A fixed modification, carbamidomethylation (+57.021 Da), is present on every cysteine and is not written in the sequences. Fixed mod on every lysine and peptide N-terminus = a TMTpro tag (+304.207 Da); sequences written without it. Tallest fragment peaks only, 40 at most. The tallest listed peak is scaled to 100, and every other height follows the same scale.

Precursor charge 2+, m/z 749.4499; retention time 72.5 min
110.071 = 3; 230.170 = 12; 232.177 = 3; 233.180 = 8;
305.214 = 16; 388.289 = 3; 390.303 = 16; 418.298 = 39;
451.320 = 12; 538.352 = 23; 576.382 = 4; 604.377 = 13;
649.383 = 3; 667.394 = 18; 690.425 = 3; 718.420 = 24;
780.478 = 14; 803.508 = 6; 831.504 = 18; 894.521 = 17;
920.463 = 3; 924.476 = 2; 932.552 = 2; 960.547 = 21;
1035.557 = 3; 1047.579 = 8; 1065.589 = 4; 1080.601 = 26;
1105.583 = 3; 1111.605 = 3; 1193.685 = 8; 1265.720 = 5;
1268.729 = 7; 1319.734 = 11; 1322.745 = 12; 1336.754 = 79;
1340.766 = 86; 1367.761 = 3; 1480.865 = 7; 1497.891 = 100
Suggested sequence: LWNLESK - firm, 99%
Modifications: only the fixed ones; Monoisotopic mass: 1496.8848 Da; Explained intensity: 59%; Bonds covered: 6 of 6; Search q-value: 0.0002; Taxon: Rattus norvegicus; Order taken from the database: none
What each peak is:
110.071 = 3 n/a; 230.170 = 12 n/a; 232.177 = 3 n/a; 233.180 = 8 n/a;
305.214 = 16 intact tag; 388.289 = 3 n/a; 390.303 = 16 a1; 418.298 = 39 b1;
451.320 = 12 y1; 538.352 = 23 y2; 576.382 = 4 a2; 604.377 = 13 b2;
649.383 = 3 y3-H2O; 667.394 = 18 y3; 690.425 = 3 a3; 718.420 = 24 b3;
780.478 = 14 y4; 803.508 = 6 a4; 831.504 = 18 b4; 894.521 = 17 y5;
920.463 = 3 n/a; 924.476 = 2 n/a; 932.552 = 2 a5; 960.547 = 21 b5;
1035.557 = 3 n/a; 1047.579 = 8 b6; 1065.589 = 4 n/a; 1080.601 = 26 y6;
1105.583 = 3 n/a; 1111.605 = 3 n/a; 1193.685 = 8 n/a; 1265.720 = 5 n/a;
1268.729 = 7 n/a; 1319.734 = 11 n/a; 1322.745 = 12 n/a; 1336.754 = 79 n/a;
1340.766 = 86 n/a; 1367.761 = 3 n/a; 1480.865 = 7 n/a; 1497.891 = 100 p

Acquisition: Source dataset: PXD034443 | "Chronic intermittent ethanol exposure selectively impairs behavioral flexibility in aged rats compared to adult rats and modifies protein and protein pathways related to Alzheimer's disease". The sample derives from Rattus norvegicus. Sample details: material: hippocampus; time: aged (70 weeks old at start); tmt mix: ethanol gavage and water gavage rats; fraction: 16. Digestion enzyme: trypsin. Instrument | Q Exactive HF.